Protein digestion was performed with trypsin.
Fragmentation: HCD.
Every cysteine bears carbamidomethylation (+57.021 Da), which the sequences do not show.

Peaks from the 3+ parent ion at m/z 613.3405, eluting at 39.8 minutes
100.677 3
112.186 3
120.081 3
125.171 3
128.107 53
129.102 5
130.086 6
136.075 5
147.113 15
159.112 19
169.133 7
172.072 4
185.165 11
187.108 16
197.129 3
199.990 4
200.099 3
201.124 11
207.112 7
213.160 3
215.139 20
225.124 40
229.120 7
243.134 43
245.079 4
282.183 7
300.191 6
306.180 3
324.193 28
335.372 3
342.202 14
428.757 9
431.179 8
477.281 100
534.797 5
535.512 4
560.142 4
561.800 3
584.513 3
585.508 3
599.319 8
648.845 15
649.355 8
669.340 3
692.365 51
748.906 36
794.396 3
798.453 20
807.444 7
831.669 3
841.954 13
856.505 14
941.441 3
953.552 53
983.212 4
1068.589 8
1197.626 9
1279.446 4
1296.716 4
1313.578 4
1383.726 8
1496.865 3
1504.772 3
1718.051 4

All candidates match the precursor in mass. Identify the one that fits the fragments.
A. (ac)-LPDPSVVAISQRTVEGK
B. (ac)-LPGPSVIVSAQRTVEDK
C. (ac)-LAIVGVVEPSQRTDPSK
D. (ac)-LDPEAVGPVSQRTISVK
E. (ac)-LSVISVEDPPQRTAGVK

It's E: (ac)-LSVISVEDPPQRTAGVK. A count of matched b and y ions gives 2 for A, 2 for B, 2 for C, 2 for D and 18 for E.

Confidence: very high
Explained peaks: a1 = 128.107, y1-H2O = 129.102, y1-NH3 = 130.086, y1 = 147.113, internal SV-CO = 159.112, internal VI-CO = 185.165, internal SV = 187.108, internal IS = 201.124, internal VI = 213.160, a2 = 215.139, b2-H2O = 225.124, internal VE = 229.120, b2 = 243.134, internal ED = 245.079, internal SVI-H2O = 282.183, internal SVI = 300.191, b3-H2O = 324.193, b3 = 342.202, y8(2+) = 428.757, internal SVED = 431.179, y9(2+) = 477.281, y10(2+) = 534.797, y11(2+) = 599.319, y12(2+) = 648.845, y13(2+) = 692.365, y14(2+) = 748.906, y15(2+) = 798.453, y16(2+) = 841.954, y8 = 856.505, y9 = 953.552, y10 = 1068.589, y11 = 1197.626, y12 = 1296.716, y13 = 1383.726